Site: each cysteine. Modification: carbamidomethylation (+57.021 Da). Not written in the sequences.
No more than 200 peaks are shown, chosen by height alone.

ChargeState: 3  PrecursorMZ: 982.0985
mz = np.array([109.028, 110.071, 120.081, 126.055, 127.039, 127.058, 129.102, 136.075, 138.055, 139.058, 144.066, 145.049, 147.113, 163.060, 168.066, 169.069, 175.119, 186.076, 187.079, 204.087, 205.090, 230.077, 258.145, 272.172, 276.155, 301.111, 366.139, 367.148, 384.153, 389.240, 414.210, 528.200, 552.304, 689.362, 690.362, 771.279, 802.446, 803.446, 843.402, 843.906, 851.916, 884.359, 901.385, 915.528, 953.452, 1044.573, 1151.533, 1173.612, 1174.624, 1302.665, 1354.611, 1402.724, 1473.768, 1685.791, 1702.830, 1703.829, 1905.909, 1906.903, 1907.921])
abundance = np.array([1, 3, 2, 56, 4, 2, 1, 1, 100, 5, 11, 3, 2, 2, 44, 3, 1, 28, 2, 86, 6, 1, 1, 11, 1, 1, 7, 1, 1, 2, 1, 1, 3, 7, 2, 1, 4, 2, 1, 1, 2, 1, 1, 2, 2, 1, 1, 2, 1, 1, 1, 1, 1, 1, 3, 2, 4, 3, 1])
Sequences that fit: {"DNATQEEILHYLEK with an N-glycan of about 1241 Da, composition not settled": "90%"}
Identified fragments: immonium H (110.071), y1-H2O (129.102), immonium Y (136.075), ox HexNAc fragment (138.055), ox HexNAc fragment isotope (139.058), ox HexNAc fragment (144.066), y1 (147.113), ox HexNAc-2H2O (168.066), ox HexNAc-2H2O isotope (169.069), ox HexNAc-H2O (186.076), ox HexNAc-H2O isotope (187.079), ox HexNAc (204.087), ox HexNAc isotope (205.090), b2 (230.077), y2-H2O (258.145), y2 (276.155), b3 (301.111), ox HexHexNAc (366.139), b4-H2O (384.153), y3 (389.240), LHY internal (414.210), y4 (552.304), y5 (689.362), y5 isotope (690.362), b7-NH3 (771.279), y6 (802.446), y6 isotope (803.446), Y0^2 (851.916), b8-NH3 (884.359), b8 (901.385), y7 (915.528), Y1^2 (953.452), y8 (1044.573), b10 (1151.533), y9 (1173.612), y9 isotope (1174.624), y11 (1402.724), Y0 (1702.830), Y0 isotope (1703.829), Y1 (1905.909), Y1 isotope (1906.903), Y1 2nd isotope (1907.921)

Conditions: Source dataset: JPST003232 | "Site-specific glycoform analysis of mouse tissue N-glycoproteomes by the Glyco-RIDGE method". This one is from Mus musculus. Conditions of this sample: material: stomach. Digestion protease: trypsin. Instrument for these spectra: LTQ Orbitrap Velos.